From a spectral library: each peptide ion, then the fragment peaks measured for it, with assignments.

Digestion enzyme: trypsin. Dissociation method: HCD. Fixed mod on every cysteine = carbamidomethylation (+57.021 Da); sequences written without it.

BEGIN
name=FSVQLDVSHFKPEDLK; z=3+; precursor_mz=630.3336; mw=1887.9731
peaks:
718.425; 1.00
719.438; 0.49
200.140; 0.46
1031.586; 0.44
228.135; 0.38
183.113; 0.33
260.198; 0.33 y2
147.113; 0.31 y1
136.076; 0.31
932.519; 0.30
601.322; 0.29 y5
790.394; 0.29
817.495; 0.29
159.092; 0.27
607.312; 0.27
523.786; 0.26
714.381; 0.26 y12^2+
769.902; 0.26 y13-NH3^2+
182.129; 0.25
207.113; 0.25 a2
425.203; 0.22
621.364; 0.22
185.129; 0.22
183.149; 0.21
130.087; 0.21 y1-NH3
707.358; 0.21
185.165; 0.20
215.103; 0.20
235.108; 0.20 b2
836.424; 0.19
210.124; 0.19
620.856; 0.19
175.120; 0.18
590.313; 0.17
424.220; 0.16
778.411; 0.15 y13^2+
1046.547; 0.15
876.487; 0.15 y7
360.157; 0.15
201.123; 0.14
216.098; 0.14
477.230; 0.14
989.480; 0.14
217.133; 0.13
162.091; 0.13
187.108; 0.13
159.113; 0.13
248.161; 0.13
935.477; 0.12
1100.578; 0.12 y9
936.468; 0.12
310.177; 0.12
211.145; 0.12
606.308; 0.12
478.249; 0.12
1047.566; 0.12
157.134; 0.11
820.441; 0.11
316.166; 0.11 b3-H2O
729.418; 0.11 y6
197.129; 0.11
284.197; 0.11
229.119; 0.10
342.130; 0.10 int PED
END
Certainty: very strong, 99%

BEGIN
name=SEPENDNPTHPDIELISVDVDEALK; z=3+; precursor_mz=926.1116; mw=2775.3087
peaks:
1215.591; 1.00
975.499; 0.89 y9
1514.758; 0.70
1328.679; 0.64
525.283; 0.58
226.119; 0.55
870.440; 0.51 y8-H2O
1116.524; 0.48
680.295; 0.45
473.242; 0.42
412.199; 0.40
789.399; 0.34 y7
736.833; 0.33
310.177; 0.33
905.371; 0.32
1655.878; 0.32 y15
1088.584; 0.31 y10
888.480; 0.30 y8
217.083; 0.29 b2
1001.495; 0.27
1280.643; 0.25 y23^2+
497.288; 0.25
199.108; 0.24
1053.542; 0.23
638.367; 0.23
1201.676; 0.22 y11
227.103; 0.22
339.203; 0.20
674.379; 0.20 y6
572.311; 0.20
460.278; 0.19 y4
854.091; 0.19 y23^3+
559.231; 0.19
701.350; 0.18
456.171; 0.17 int PEND
575.308; 0.17 y5
1167.580; 0.17 y21^2+
624.358; 0.16
1642.820; 0.15
723.343; 0.15
455.214; 0.14 int PDIE
570.217; 0.14 int PENDN
568.297; 0.13 int PDIEL
1117.509; 0.12
996.512; 0.12
812.900; 0.12
341.146; 0.12 int PEN
1090.562; 0.12
1330.708; 0.11 y12
331.235; 0.11 y3
791.395; 0.11
1360.613; 0.11
213.087; 0.11
722.840; 0.11
1359.600; 0.11
211.145; 0.10
260.197; 0.10 y2
272.176; 0.10
914.458; 0.10
1472.681; 0.10
1152.587; 0.10
877.395; 0.10
1625.808; 0.10
997.027; 0.10
END
Certainty: very strong, 99%

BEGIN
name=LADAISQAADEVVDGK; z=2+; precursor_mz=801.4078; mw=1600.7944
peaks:
300.156; 1.00 b3
1118.532; 0.82 y11
371.193; 0.77 b4
343.198; 0.34 a4
418.230; 0.33 y4
903.442; 0.33 y9
319.161; 0.30 y3
185.129; 0.29 b2
258.109; 0.25 int ADA
832.405; 0.25 y8
204.135; 0.25 y2
157.134; 0.24 a2
272.161; 0.24 a3
254.150; 0.19
171.113; 0.18
187.072; 0.18 int AD
136.076; 0.17
517.299; 0.17 y5
761.369; 0.16 y7
450.221; 0.16
456.283; 0.16 a5
143.118; 0.16
1231.616; 0.16 y12
1089.576; 0.14
646.341; 0.13 y6
1031.505; 0.12 y10
215.140; 0.12
187.144; 0.12
129.102; 0.11 y1-H2O
862.407; 0.11
216.098; 0.11 int SQ
1014.481; 0.10 y10-NH3
242.149; 0.10
701.306; 0.10
856.367; 0.09
439.256; 0.09
147.113; 0.09 y1
287.135; 0.09 int SQA
484.275; 0.09 b5
201.124; 0.09 int IS
486.218; 0.09
1232.604; 0.08
549.287; 0.08
1018.550; 0.08
415.184; 0.08 int ADEV
413.242; 0.07
1217.643; 0.07
325.188; 0.07
568.272; 0.07
326.172; 0.07
367.234; 0.07
175.119; 0.07
316.114; 0.07 int ADE
1059.351; 0.07
662.378; 0.07
120.081; 0.07
387.152; 0.07 int AADE
602.243; 0.06
245.077; 0.06 int DE
400.219; 0.06 y4-H2O
458.226; 0.06
1200.624; 0.06
159.077; 0.06 int AD-CO
584.235; 0.06
END
Certainty: very strong, 99%

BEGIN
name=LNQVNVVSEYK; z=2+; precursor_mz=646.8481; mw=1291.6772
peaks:
838.431; 1.00 y7
526.251; 0.90 y4
101.072; 0.88 imm Q
228.134; 0.82 b2
310.177; 0.73 y2
625.320; 0.67 y5
356.193; 0.61 b3
183.113; 0.61
937.500; 0.55 y8
211.108; 0.46 b2-NH3
147.113; 0.46 y1
243.109; 0.41 int NQ
200.140; 0.40 a2
214.119; 0.38 int VN
129.103; 0.37 y1-H2O
393.214; 0.34
313.187; 0.33 int VNV
136.076; 0.30 imm Y
1065.558; 0.30 y9
524.279; 0.27 y9-H2O^2+
724.386; 0.26 y6
339.166; 0.24 b3-NH3
130.087; 0.23 y1-NH3
132.077; 0.22
1048.531; 0.20 y9-NH3
342.177; 0.19 int NQV
325.150; 0.19
186.124; 0.19 int VN-CO
226.082; 0.18
245.161; 0.17
311.176; 0.16
410.241; 0.16
298.140; 0.15 int VSE-H2O
439.223; 0.15 y3
424.219; 0.14
421.211; 0.14 y3-H2O
110.072; 0.12
342.130; 0.12
396.225; 0.11
821.404; 0.10 y7-NH3
169.098; 0.09
217.083; 0.09 int SE
182.129; 0.09
292.166; 0.09 y2-H2O
511.252; 0.09
572.786; 0.09
280.129; 0.08
508.241; 0.08 y4-H2O
1179.591; 0.08 y10
455.262; 0.08 b4
141.102; 0.07
849.398; 0.07
1180.613; 0.07
441.246; 0.07 int QVNV
316.151; 0.07 int VSE
438.232; 0.07 b4-NH3
197.130; 0.07
328.198; 0.06 a3
210.124; 0.06 b2-H2O
569.299; 0.06 b5
651.344; 0.06 b6-NH3
529.261; 0.06
607.308; 0.06 y5-H2O
246.182; 0.06
END
Certainty: very strong, 99%